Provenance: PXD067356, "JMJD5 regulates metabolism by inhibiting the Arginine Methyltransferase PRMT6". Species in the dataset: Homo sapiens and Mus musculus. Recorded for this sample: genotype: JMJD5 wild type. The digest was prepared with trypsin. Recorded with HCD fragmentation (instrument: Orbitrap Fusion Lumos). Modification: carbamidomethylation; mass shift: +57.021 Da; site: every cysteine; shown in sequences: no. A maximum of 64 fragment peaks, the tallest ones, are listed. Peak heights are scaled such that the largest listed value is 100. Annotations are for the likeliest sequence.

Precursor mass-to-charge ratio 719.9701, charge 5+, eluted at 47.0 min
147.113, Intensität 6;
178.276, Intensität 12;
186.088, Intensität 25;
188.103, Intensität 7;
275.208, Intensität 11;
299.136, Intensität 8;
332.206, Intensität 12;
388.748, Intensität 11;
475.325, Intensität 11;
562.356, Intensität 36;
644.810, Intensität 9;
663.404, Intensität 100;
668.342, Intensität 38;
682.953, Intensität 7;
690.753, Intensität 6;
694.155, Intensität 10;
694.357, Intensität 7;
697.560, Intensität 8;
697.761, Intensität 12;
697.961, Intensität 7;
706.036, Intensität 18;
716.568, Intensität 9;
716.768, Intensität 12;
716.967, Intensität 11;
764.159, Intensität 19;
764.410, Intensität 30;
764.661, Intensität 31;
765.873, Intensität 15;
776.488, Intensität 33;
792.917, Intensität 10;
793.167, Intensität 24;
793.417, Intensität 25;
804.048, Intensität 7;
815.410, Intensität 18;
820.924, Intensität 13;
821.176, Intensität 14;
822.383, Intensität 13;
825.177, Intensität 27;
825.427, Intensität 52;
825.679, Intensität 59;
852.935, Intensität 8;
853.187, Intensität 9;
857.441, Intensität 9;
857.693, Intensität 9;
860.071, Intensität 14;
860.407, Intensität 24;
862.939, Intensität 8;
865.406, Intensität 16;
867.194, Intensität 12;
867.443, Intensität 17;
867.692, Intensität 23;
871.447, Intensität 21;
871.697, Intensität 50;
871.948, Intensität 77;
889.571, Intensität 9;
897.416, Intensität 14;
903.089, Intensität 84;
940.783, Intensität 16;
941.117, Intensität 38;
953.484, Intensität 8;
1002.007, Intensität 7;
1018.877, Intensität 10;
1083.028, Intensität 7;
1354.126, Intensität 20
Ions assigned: y1 at 147.113, y2 at 275.208, y4 at 475.325, y5 at 562.356, y6 at 663.404, y6++ at 332.206, y7 at 776.488, y7++ at 388.748, y8 at 889.571, b3 at 299.136, b13++ at 765.873, b20+++ at 822.383, b21+++ at 860.071, b22++ at 1354.126, b22+++ at 903.089, b23+++ at 940.783, parent-NH3^5 at 716.568, parent-NH3^5 isotope at 716.768, parent-NH3^5 2nd isotope at 716.967, b21+++ isotope at 860.407, b23+++ isotope at 941.117
Possible sequences:
1. (+42.01)-AGQEDPVQREIHQDWANREYIEIITSSIKK (probable, 90%)
PTMs: acetylation on the N-terminus
Calculated mass: 3594.8067 Da
Intensity explained: 38%
Backbone bonds with an ion: 11 of 29
Neutral mass: 3594.814 Da
Residues the ladder does not order: A1-Q3, E4-Q13, D14-Y20, S27-I28